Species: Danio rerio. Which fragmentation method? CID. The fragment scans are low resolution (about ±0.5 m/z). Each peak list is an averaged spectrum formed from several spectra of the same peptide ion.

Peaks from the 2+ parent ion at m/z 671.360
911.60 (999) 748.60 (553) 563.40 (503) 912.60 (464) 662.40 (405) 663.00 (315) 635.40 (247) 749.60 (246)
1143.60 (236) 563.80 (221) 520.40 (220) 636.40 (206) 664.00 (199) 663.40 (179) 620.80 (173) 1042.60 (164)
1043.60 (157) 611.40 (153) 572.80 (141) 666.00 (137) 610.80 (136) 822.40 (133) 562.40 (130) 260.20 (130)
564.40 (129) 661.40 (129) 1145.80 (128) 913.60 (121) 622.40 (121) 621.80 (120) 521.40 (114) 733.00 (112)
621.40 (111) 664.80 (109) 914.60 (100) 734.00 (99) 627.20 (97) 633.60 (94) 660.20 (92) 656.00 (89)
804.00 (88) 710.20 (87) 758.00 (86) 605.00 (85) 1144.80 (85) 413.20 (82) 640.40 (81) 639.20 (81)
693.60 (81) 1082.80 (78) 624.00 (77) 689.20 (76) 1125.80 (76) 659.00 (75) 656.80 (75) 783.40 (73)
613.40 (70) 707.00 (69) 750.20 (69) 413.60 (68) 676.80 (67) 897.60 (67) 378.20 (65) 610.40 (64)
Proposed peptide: TPTMYLDFLLK
Match confidence: very strong
Not ruled out: none in contention
Modifications: none | Theoretical neutral mass: 1340.7050 Da | Bond coverage: 7 of 10
Fragment ions:
y2+	260.20
b4-H2O+	413.20
y4+	520.40
y9-H2O++	563.40
y5+	635.40
precursor-H2O++	662.40
y6+	748.60
y6+ M+1	749.60
b7+	822.40
y7+	911.60
y7+ M+1	912.60
y8+	1042.60
y9+	1143.60